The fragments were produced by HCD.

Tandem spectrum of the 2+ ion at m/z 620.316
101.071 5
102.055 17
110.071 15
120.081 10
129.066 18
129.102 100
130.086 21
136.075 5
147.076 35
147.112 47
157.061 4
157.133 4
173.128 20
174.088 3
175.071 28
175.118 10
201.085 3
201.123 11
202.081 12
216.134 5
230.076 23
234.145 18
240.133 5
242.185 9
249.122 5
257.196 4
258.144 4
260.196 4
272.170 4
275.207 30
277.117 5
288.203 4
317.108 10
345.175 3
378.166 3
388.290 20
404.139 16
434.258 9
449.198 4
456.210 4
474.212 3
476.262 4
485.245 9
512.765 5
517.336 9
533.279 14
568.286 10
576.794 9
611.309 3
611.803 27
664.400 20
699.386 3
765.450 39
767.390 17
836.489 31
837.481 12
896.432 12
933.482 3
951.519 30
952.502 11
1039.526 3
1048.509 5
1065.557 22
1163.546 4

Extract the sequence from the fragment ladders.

Neutral mass 1238.617 Da (precursor m/z 620.316, 2+).

y series, read from the C-terminus, starting from water plus a proton (19.018):
y1 147.112: +128.094 = K
y2 275.207: +128.095 = K
y3 388.290: +113.083 = L/I
y4 517.336: +129.046 = E
y5 664.400: +147.064 = F
y6 765.450: +101.050 = T
y7 836.489: +71.039 = A
y8 951.519: +115.030 = D
y9 1065.557: +114.038 = N
Intact peptide (MH+) less the final y ion: 174.07 = possibly S + S

The b series goes from the N-terminus, and its starting value is a proton (1.007):
b2 175.071: +174.064 = possibly S + S
b4 404.139: +229.068 = perhaps D + N (order unknown)

These singly charged ions give only part of the sequence: [174.064]NDATFELKK. L = Leu or Ile.

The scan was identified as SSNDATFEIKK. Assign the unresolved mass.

SS accounts for the 174.064 gap (calc. 174.064).
Total: 1238.614 Da calculated, 1238.617 Da from the precursor.

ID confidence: very strong, 99%
Marked peaks: y1 at 147.112, y2 at 275.207, y3 at 388.290, y4 at 517.336, y5 at 664.400, y6 at 765.450, y7 at 836.489, y8 at 951.519, y8 2+ at 476.262, y9 at 1065.557, y9 2+ at 533.279, y10 2+ at 576.794, b2 at 175.071, b4 at 404.139, y1-H2O at 129.102, y1-NH3 at 130.086, y2-H2O at 257.196, y10-NH3 2+ at 568.286, b2-H2O at 157.061, a2 at 147.076, p-H2O 2+ at 611.309, p-NH3 2+ at 611.803, int. SN-CO at 174.088, int. SN at 202.081, int. ND at 230.076, int. IK at 242.185, int. TF at 249.122, int. FE at 277.117, int. SND at 317.108, int. TFE at 378.166, immonium E at 102.055, immonium F at 120.081